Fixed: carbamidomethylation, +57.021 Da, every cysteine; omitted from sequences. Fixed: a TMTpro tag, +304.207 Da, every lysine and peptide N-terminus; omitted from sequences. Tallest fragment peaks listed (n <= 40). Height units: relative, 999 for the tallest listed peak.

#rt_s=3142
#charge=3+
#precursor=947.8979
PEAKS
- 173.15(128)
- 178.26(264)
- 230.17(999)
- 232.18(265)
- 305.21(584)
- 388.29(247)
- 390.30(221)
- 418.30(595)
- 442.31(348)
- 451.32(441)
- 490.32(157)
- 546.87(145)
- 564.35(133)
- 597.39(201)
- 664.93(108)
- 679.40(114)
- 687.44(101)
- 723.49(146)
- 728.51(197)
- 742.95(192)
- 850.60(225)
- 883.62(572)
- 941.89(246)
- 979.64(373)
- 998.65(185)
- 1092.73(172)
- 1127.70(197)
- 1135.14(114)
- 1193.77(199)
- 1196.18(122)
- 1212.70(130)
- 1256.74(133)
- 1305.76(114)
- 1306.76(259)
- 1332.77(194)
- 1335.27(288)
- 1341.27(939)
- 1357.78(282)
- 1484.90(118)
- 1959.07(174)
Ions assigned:
| m/z | ion |
|---|---|
| 451.32 | y1 +K |
| 883.62 | y2 +K |
| 442.31 | y2(2+) |
| 998.65 | y3 +D |
| 1127.70 | y4 +E |
| 564.35 | y4(2+) |
| 1256.74 | y5 +E |
| 1357.78 | y6 +T |
| 679.40 | y6(2+) |
| 1212.70 | y12(2+) |
| 418.30 | b1 +I |
| 850.60 | b2 +K |
| 979.64 | b3 +E |
| 490.32 | b3(2+) |
| 1092.73 | b4 +L |
| 546.87 | b4(2+) |
| 1193.77 | b5 +T |
| 597.39 | b5(2+) |
| 1484.90 | b7 +YQ |
| 742.95 | b7(2+) |
| 1959.07 | b11 |
| 1196.18 | b12(2+) +K |
| 390.30 | a1 |
| 941.89 | prec-18(3+) |
| 305.21 | tag ion |
Best hit: IKELTYQTEEDKK (confidence 99%)
Modified residues: only the fixed ones
Calculated monoisotopic mass: 2840.6642 Da
Intensity explained: 59%
Protein: Myosin-6 (Myh6, Q02566)
Protein positions: 1849-1861
Protein's organism: Mus musculus
Stretches of unproven order: Y6-Q7

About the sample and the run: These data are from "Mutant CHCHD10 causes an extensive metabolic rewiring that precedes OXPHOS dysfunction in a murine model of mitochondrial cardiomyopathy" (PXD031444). Source organism: Mus musculus. Recorded for this sample: material: heart. The peptides result from digestion with trypsin. Acquisition details: instrument Orbitrap Fusion Lumos, fragmentation HCD.